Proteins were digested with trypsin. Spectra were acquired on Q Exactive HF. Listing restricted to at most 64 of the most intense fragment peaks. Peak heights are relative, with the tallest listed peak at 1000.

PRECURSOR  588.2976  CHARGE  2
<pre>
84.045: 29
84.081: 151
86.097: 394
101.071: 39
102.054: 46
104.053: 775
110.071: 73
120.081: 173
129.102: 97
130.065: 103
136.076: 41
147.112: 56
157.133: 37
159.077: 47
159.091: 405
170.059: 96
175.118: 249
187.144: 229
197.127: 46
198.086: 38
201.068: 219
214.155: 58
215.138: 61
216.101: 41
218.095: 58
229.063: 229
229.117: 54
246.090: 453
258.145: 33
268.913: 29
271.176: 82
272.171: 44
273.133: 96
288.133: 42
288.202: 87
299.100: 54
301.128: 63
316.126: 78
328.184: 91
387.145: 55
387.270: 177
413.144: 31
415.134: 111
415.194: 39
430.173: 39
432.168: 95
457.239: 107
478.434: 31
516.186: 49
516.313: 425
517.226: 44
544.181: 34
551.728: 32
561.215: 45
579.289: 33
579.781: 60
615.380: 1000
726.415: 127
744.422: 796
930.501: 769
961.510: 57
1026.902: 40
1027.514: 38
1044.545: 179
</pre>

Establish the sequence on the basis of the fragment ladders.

Precursor: m/z 588.2976; charge: 2+; neutral mass: 1174.581 Da.

y-ion series, C-terminus onward, starting at 19.018 (water plus a proton):
y1 175.118: +156.100 = R
y2 288.202: +113.084 = L/I
y3 387.270: +99.068 = V
y4 516.313: +129.043 = E
y5 615.380: +99.067 = V
y6 744.422: +129.042 = E
y7 930.501: +186.079 = W
y8 1044.545: +114.044 = N
From the last y ion up to MH+: 131.04 = M

b ladder, read from the N-terminal end, beginning with a proton (1.007):
b2 246.090: +245.083 = a gap that fits M + N (order open)
b3 432.168: +186.078 = W
b4 561.215: +129.047 = E

The match is the peptide MNWEVEVIR. Its calculated mass is 1174.580 Da. The mass differences alone cannot distinguish L from I.

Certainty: confident
Assigned peaks: 84.045 = Imm-E-H2O, 86.097 = Imm-L/I, 102.054 = Imm-E, 104.053 = Imm-M, 159.091 = Imm-W, 175.118 = y1, 218.095 = a2, 229.063 = b2-NH3, 229.117 = internal-EV, 246.090 = b2, 271.176 = y2-NH3, 273.133 = internal-NW-CO, 288.133 = internal-WE-CO, 288.202 = y2, 301.128 = internal-NW, 316.126 = internal-WE, 328.184 = internal-VEV, 387.270 = y3, 415.194 = internal-WEV, 430.173 = internal-NWE, 432.168 = b3, 457.239 = y7-NH3++, 516.313 = y4, 544.181 = b4-NH3, 561.215 = b4, 579.289 = precursor-H2O++, 579.781 = precursor-NH3++, 615.380 = y5, 726.415 = y6-H2O, 744.422 = y6, 930.501 = y7, 1027.514 = y8-NH3, 1044.545 = y8